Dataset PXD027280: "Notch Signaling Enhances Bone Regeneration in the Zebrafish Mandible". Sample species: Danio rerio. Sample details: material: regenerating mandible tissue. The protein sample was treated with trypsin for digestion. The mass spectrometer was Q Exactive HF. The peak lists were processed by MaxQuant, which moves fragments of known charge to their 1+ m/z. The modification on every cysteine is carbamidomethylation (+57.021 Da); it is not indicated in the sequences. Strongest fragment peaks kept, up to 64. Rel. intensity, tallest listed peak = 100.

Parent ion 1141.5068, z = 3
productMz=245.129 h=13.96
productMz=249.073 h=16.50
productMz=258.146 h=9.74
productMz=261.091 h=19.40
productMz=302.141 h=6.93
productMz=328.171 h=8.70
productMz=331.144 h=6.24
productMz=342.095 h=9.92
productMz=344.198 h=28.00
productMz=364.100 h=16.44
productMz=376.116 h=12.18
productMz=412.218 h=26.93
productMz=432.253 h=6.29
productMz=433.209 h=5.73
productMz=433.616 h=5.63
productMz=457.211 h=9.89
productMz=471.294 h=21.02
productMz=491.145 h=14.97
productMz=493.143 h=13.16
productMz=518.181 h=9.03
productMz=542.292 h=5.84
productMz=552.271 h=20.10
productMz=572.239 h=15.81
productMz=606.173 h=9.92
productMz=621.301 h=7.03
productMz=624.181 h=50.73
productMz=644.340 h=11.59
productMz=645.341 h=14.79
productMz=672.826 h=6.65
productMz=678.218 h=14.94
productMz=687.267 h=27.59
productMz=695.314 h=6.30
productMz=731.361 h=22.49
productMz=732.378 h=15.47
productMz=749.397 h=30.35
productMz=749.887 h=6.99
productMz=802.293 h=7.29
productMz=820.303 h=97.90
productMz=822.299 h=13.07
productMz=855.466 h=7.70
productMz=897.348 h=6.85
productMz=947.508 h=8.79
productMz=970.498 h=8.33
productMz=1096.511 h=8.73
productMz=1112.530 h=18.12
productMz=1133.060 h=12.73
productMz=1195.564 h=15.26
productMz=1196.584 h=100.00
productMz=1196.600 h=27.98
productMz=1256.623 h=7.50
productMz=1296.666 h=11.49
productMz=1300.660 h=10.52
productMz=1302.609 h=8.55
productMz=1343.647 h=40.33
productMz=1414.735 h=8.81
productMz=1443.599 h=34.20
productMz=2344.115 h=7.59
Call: VNPTPVFYNKPPEIDITCWDTDPVMEDDD
ID confidence: tentative
Observed mass: 3421.499 Da
Peak assignments:
y2	249.073
y3	364.100
y4	493.143
y5	624.181
y7	820.303
b4	412.218
y5-H2O	606.173
y7-H2O	802.293
int PVM	328.171
int PVF	344.198
int MED	376.116
int PVME	457.211
int MEDD	491.145
int PPEID	552.271
int PVMED	572.239
int PVFYN	621.301
int PVMEDD	687.267
int PVFYNK	749.397